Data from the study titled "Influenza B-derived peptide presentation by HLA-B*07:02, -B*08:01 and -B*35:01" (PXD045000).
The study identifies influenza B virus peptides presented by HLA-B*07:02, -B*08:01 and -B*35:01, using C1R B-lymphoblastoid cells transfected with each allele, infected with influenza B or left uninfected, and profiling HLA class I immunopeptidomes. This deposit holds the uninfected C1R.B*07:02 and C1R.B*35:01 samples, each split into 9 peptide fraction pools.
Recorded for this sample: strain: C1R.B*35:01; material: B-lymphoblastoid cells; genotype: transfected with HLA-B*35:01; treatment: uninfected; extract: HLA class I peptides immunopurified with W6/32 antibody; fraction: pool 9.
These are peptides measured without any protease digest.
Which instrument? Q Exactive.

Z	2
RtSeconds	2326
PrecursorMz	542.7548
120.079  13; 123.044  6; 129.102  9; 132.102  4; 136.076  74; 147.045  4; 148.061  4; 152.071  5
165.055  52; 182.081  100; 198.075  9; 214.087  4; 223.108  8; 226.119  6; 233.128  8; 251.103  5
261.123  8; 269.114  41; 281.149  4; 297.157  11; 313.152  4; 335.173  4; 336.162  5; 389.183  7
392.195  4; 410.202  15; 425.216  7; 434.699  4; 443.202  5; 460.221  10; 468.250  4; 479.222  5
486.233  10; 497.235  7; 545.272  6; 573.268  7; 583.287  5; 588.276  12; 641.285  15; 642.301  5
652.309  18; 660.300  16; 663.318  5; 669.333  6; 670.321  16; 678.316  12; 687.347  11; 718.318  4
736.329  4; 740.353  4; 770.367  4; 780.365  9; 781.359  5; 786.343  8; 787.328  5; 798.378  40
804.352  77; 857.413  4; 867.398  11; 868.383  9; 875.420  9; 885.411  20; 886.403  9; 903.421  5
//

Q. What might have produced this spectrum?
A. YPAQQTDVY - 0.98

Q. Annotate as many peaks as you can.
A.
* 182.081 = y_1
* 804.352 = b_7
* 136.076 = immonium Y
* 885.411 = b_8-H2O
* 641.285 = int PAQQTD
* 588.276 = b_5
* 297.157 = int PAQ
* 460.221 = b_4
* 875.420 = a_8
* 261.123 = b_2
* 786.343 = b_7-H2O
* 233.128 = a_2
* 425.216 = int PAQQ
* 903.421 = b_8
* 787.328 = b_7-NH3
* 281.149 = y_2

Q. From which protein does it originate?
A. Roquin-1 (RC3H1, Q5TC82), residues 584 to 592.

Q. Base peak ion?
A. That peak, m/z 182.081, is y_1: the last residue (Y), charge 1+.